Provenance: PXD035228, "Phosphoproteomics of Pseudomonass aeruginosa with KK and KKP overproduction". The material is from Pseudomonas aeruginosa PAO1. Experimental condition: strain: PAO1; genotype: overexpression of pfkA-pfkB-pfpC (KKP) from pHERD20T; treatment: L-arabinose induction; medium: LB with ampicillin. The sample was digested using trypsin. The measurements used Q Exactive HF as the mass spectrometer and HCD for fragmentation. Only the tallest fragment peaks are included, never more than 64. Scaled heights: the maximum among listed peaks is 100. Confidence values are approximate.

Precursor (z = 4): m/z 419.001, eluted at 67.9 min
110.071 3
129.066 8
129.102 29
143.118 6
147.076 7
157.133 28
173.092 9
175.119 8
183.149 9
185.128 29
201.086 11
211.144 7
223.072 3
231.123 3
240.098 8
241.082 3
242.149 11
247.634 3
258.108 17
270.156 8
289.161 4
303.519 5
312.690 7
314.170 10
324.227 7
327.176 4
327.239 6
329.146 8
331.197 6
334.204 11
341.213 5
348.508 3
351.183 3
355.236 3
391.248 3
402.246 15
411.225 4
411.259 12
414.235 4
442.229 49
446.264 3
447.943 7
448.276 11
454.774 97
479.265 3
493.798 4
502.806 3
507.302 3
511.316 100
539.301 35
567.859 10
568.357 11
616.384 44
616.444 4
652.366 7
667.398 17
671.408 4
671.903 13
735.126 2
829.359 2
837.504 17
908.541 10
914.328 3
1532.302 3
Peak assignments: y9²⁺ at 511.316 | y8²⁺ at 454.774 | b4 at 442.229 | y11²⁺ at 616.384 | y4 at 539.301 | b2 at 185.128 | a2 at 157.133 | y7 at 837.504 | y5 at 667.398 | EQ internal at 258.108 | y3 at 402.246 | y12-NH3²⁺ at 671.903 | y11³⁺ at 411.259 | LAG internal at 242.149 | y5²⁺ at 334.204 | AE internal at 201.086 | y8 at 908.541 | b3 at 314.170 | PL-CO internal at 183.149 | AE-CO internal at 173.092 | AEQ internal at 329.146 | AG internal at 129.066 | y1 at 175.119 | EQ-H2O internal at 240.098 | y4²⁺ at 270.156 | b6 at 652.366 | PLL internal at 324.227 | PL internal at 211.144 | y9³⁺ at 341.213 | y8³⁺ at 303.519 | y2 at 289.161 | a4 at 414.235 | y8-NH3²⁺ at 446.264 | y9-NH3²⁺ at 502.806 | imm(H) at 110.071 | LLAG internal at 355.236
Rank 1: LAEQPLLAGLKHLNR (very strong)
Molecular formula: C75H129N23O20
Explained intensity: 80%
From protein: Aminodeoxychorismate lyase (pabC, Q9HZN6)
Organism: Pseudomonas aeruginosa
Precursor neutral mass: 1671.975 Da
Order not shown by the fragments: L1-A2, P5-L6, G9-L10